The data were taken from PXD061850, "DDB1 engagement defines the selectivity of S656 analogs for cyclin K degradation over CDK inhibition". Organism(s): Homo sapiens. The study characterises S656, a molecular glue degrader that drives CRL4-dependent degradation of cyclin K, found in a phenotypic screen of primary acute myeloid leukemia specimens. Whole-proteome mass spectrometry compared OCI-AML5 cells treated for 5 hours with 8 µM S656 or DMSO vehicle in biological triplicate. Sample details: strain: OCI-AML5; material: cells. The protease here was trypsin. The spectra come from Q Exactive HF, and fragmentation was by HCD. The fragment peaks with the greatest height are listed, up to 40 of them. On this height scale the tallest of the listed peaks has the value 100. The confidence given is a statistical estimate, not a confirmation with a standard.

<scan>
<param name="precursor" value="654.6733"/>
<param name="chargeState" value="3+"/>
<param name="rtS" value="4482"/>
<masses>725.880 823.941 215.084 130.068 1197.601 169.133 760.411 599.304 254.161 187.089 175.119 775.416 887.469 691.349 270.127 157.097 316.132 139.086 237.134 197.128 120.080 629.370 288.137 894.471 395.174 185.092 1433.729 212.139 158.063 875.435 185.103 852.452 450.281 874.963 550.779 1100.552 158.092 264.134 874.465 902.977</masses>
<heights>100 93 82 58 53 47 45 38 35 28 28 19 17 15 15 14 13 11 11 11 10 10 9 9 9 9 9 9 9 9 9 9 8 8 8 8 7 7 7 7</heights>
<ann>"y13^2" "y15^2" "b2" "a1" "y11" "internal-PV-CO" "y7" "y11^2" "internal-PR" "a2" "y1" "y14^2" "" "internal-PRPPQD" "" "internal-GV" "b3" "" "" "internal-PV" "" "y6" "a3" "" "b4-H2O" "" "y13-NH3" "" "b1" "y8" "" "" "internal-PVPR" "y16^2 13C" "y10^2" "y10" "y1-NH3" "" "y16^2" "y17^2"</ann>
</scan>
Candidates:
  [Delta:H(2)C(2)]-MGTPVPRPPQDMGQIGVR (prob. 0.90)
Modifications: an acetaldehyde adduct on the N-terminus
Precursor mass error: +0.3 ppm
Intensity explained: 87%
Cleavages seen: 11 of 17
Protein match: Splicing factor 3B subunit 2 (SF3B2, Q13435)
Position in protein: 199-216
Organism: Homo sapiens
Neutral mass: 1960.998 Da